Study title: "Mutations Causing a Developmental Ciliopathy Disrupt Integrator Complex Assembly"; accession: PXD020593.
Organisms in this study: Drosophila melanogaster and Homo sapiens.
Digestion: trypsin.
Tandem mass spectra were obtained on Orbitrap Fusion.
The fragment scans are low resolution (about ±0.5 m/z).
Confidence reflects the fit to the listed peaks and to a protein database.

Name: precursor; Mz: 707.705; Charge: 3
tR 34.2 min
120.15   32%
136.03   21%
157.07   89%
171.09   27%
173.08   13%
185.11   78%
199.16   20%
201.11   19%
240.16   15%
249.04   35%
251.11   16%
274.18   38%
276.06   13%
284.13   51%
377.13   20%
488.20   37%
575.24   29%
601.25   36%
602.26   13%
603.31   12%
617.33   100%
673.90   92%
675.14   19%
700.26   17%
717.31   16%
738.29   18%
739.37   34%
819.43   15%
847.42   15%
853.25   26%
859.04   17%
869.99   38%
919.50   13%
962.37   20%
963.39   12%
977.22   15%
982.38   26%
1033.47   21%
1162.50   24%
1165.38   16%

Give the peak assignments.
488.20,y4
601.25,y5
700.26,y6
847.42,y7
962.37,y8
1033.47,y9
1162.50,y10
717.31,y13 2+
819.43,y15 2+
869.99,y16 2+
919.50,y17 2+
185.11,b2
284.13,b3
276.06,y2-H2O
157.07,a2
120.15,imm(F)
602.26,y5 isotope
963.39,y8 isotope

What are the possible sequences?
AIVVTGFAAEEADFVLGHFK - secure, 99%

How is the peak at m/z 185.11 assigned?
Assignment for m/z 185.11: b2, i.e. the first 2 residues (AI), charge 1+.

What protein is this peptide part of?
Zinc finger protein swm (swm, Q9VIV2, Drosophila melanogaster), residues 926 to 945.

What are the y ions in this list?
y4, y5, y6, y7, y8, y9, y10, y13, y15, y16 and y17.